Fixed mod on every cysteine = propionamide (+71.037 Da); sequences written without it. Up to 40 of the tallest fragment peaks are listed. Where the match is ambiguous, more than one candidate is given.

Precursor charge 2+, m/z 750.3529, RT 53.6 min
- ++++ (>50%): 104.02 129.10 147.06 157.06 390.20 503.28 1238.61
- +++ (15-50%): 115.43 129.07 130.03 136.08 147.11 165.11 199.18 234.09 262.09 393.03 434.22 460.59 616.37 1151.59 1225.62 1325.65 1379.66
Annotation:
147.11 → y1
390.20 → y4
503.28 → y5
616.37 → y6
1151.59 → y11
1238.61 → y12
1325.65 → y13
262.09 → b2
129.10 → y1-18
147.06 → a1
234.09 → a2
129.07 → int. GA
136.08 → imm Y
Sequence: CSSSGDLYILGADK (0.99)
Calculated mass: 1498.6974 Da; Precursor error: -4.1 ppm; Intensity explained: 59%; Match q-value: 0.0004; Protein's organism: Bos taurus; Stretches of unproven order: S4-Y8, G11-D13

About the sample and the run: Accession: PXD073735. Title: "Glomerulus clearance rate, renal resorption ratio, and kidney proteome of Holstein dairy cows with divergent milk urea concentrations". The sample comes from Bos taurus. Conditions of this sample: strain: German Holstein; material: kidney cortex and medulla; medium: total mixed ration, 15% crude protein. Protein cleavage by trypsin. Spectra were acquired on Q Exactive HF.